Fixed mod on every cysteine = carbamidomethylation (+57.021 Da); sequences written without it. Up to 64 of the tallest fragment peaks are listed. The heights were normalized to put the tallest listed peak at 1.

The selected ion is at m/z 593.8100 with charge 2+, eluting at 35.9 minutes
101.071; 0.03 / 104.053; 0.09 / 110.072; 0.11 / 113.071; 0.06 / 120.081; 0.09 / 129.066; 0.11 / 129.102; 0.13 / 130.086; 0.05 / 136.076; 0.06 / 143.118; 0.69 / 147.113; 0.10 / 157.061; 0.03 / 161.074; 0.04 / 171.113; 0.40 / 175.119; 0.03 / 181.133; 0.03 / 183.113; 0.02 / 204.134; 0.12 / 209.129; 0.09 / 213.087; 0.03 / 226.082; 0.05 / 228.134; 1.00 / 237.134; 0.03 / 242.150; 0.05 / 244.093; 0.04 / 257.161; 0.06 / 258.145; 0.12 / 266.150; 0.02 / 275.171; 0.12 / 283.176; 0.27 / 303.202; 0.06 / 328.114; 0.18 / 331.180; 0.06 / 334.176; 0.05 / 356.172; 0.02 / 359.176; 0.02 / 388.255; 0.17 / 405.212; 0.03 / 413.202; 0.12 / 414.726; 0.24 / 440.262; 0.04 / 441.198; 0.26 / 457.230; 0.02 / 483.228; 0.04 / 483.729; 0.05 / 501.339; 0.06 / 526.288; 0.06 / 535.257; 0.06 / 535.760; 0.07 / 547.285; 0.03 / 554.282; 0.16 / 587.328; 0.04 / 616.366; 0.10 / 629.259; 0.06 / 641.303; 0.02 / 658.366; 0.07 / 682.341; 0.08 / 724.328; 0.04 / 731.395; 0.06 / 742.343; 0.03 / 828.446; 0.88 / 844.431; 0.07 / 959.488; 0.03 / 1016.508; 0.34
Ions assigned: 147.113 [y(1) +K] | 275.171 [y(2) +Q] | 388.255 [y(3) +I] | 501.339 [y(4) +I] | 616.366 [y(5) +D] | 731.395 [y(6) +D] | 828.446 [y(7) +P] | 414.726 [y(7)²⁺] | 959.488 [y(8) +M] | 1016.508 [y(9) +G] | 171.113 [b(2) +AV] | 228.134 [b(3) +G] | 359.176 [b(4) +M] | 129.102 [y(1)-H2O] | 130.086 [y(1)-NH3] | 257.161 [y(2)-H2O] | 258.145 [y(2)-NH3] | 143.118 [a(2)] | 331.180 [a(4)] | 213.087 [internal PD] | 242.150 [internal IQ] | 328.114 [internal PDD] | 441.198 [internal PDDI] | 457.230 [internal DDII] | 554.282 [internal PDDII] | 682.341 [internal PDDIIQ] | 101.071 [Q immonium] | 104.053 [M immonium]
Assignment: AVGMPDDIIQK
Confidence in the match: 99%
Modified residues: none
Elemental formula: C51H87N13O17S
Share of listed intensity explained: 72%
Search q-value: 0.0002
Order not fixed by the main ion series: A1-V2

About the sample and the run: Proteins were proteolysed with trypsin. Mass spectrometer used: Q Exactive HF-X.